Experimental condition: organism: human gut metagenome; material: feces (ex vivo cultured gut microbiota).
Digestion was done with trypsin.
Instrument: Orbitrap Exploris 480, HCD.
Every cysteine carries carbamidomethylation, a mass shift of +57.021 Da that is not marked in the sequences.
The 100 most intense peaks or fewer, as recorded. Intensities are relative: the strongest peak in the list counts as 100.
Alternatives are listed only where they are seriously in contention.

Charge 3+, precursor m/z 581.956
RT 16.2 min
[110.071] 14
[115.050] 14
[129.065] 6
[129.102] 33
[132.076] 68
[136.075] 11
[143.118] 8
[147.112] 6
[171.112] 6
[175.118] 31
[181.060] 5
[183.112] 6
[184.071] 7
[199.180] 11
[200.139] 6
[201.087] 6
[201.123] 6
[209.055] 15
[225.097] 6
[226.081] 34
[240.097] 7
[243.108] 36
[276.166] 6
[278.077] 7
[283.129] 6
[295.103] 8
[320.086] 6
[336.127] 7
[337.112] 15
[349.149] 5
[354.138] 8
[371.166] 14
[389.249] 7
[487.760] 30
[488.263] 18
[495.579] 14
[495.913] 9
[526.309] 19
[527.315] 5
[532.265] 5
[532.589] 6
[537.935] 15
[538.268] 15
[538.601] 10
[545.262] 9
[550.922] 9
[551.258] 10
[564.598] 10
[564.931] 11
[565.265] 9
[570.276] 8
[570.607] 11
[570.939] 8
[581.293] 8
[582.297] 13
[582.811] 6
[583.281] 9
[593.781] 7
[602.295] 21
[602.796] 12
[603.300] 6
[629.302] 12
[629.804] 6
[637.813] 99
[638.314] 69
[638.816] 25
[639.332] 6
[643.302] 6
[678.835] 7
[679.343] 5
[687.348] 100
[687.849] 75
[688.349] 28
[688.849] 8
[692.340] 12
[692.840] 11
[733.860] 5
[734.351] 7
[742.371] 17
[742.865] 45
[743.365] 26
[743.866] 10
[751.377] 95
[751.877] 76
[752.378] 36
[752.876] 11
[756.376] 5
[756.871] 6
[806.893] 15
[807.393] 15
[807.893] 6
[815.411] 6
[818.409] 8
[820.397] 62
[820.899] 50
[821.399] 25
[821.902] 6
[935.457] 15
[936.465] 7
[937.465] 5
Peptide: NQQVANDRYEHLTR
Posterior probability: 0.99
Theoretical neutral mass: 1742.8448 Da
Cleavages seen: 11 of 13
Observed mass: 1742.846 Da
Residues the ladder does not order: N6-D7, Y9-E10
Annotated peaks: 175.118 y1; 276.166 y2; 389.249 y3; 526.309 y4; 818.409 y6; 487.760 y7^2+; 602.295 y9^2+; 637.813 y10^2+; 687.348 y11^2+; 751.377 y12^2+; 815.411 y13^2+; 243.108 b2; 371.166 b3; 593.781 y9-NH3^2+; 629.302 y10-NH3^2+; 678.835 y11-NH3^2+; 742.371 y12-H2O^2+; 742.865 y12-NH3^2+; 806.893 y13-NH3^2+; 225.097 b2-H2O; 226.081 b2-NH3; 354.138 b3-NH3; 143.118 internal-VA-CO; 171.112 internal-VA; 110.071 imm. H; 136.075 imm. Y; 488.263 y7^2+ 13C; 527.315 y4 13C; 602.796 y9^2+ 13C; 603.300 y9^2+ 13C2; 629.804 y10-NH3^2+ 13C; 638.314 y10^2+ 13C; 638.816 y10^2+ 13C2; 679.343 y11-NH3^2+ 13C; 687.849 y11^2+ 13C; 688.349 y11^2+ 13C2; 688.849 y11^2+ 13C3; 743.365 y12-NH3^2+ 13C; 743.866 y12-NH3^2+ 13C2; 751.877 y12^2+ 13C; 752.378 y12^2+ 13C2; 752.876 y12^2+ 13C3; 807.393 y13-NH3^2+ 13C; 807.893 y13-NH3^2+ 13C2